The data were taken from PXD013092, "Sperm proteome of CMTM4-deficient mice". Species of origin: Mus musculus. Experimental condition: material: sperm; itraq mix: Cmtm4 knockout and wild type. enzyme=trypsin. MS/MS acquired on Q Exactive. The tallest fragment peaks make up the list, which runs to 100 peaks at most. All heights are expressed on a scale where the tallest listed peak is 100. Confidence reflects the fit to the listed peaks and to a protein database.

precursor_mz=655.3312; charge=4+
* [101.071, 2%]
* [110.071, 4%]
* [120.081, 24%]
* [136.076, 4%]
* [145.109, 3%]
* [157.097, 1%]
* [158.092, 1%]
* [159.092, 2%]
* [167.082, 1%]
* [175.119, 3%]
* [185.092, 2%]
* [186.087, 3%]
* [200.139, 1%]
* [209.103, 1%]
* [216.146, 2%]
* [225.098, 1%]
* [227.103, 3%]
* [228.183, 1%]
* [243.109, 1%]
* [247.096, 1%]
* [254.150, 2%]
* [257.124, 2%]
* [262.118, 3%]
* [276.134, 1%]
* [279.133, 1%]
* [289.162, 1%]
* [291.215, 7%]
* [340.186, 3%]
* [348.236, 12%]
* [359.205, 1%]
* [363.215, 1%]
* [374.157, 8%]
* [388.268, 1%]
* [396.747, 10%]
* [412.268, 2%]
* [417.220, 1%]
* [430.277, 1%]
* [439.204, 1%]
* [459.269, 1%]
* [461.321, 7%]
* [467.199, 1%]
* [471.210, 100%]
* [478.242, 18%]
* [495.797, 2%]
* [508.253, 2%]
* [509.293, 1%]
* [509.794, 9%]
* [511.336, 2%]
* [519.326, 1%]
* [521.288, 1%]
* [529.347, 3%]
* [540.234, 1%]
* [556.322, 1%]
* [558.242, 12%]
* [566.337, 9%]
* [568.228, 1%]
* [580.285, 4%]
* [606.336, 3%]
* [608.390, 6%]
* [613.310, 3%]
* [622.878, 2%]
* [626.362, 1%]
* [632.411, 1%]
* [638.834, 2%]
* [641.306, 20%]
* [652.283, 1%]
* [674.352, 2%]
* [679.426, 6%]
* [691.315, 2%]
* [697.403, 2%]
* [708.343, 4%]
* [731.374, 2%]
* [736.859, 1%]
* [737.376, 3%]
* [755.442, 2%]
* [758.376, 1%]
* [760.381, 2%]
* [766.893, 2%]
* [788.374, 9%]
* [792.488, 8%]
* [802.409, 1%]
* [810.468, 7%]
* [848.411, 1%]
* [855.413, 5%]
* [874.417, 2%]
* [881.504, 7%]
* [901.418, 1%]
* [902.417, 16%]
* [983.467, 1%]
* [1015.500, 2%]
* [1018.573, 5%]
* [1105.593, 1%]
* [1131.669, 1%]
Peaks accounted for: y1 +K[iTRAQ4plex] 291.215, y2 +G 348.236, y3 +L 461.321, y4 +F 608.390, y5 +A 679.426, y6 +M 810.468, y7 +A 881.504, y9 +SH 1105.593, y11 2+ +GN 638.834, y12 2+ +A 674.352, y13 2+ +N 731.374, y14 2+ +A 766.893, y15 2+ +A 802.409, b1 +[iTRAQ4plex]-A 216.146, b2 +F 363.215, b3 +D 478.242, b4 +Y 641.306, b5 +F 788.374, b6 +N 902.417, b7 +L 1015.500, y14-NH3 2+ 758.376, a4 613.310, a5 760.381, a6 874.417, AN-CO internal 158.092, AN internal 186.087, HA internal 209.103, SH internal 225.098, NAG internal 243.109, AAN internal 257.124, FN internal 262.118, imm. H 110.071, imm. F 120.081, imm. Y 136.076, cleaved tag 145.109
Likeliest peptide: [iTRAQ4plex]-AFDYFNLAANAGNSHAMAFLGK[iTRAQ4plex] (0.99)
Mods: an iTRAQ 4-plex tag on the N-terminus and an iTRAQ 4-plex tag on K22
Chemical formula: C114[13C]6H176N30[15N]2O32S
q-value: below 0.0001
Protein's organism: Mus musculus
Observed mass: 2617.296 Da
Residues the ladder does not order: G12-N13, S14-H15